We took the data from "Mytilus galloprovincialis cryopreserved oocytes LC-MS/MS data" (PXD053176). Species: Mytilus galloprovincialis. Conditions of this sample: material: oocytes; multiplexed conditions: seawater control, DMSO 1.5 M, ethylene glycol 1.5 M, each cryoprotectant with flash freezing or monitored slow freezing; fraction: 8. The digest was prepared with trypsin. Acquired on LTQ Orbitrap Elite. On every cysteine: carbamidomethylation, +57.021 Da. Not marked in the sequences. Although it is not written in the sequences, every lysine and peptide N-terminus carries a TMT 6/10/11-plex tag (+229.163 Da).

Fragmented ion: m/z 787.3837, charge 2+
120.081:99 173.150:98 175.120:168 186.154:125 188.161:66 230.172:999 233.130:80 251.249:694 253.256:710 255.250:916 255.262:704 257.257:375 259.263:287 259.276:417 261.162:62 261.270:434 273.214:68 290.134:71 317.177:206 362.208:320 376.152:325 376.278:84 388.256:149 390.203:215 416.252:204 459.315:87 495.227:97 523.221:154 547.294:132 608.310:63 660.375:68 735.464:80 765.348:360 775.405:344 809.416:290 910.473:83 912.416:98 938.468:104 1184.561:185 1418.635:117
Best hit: CPYDFLMWGR
Chance of being right: 0.90
Molecular formula: C70[13C]4H105N16[15N]O17S2
Bond coverage: 4 of 9
Protein: Hemicentin (MGAL_10B080493, A0A8B6D6P0)
Protein positions: 2004-2013
Species: Mytilus galloprovincialis
Residues whose order the peaks leave open: P2-D4, L6-G9
Peak identities:
immonium F 120.081
y(1) 175.120
intact tag 230.172
a(1) 362.208
b(1) 390.203
b(4) 765.348
y(6) 809.416
b(5) 912.416
y(9) 1184.561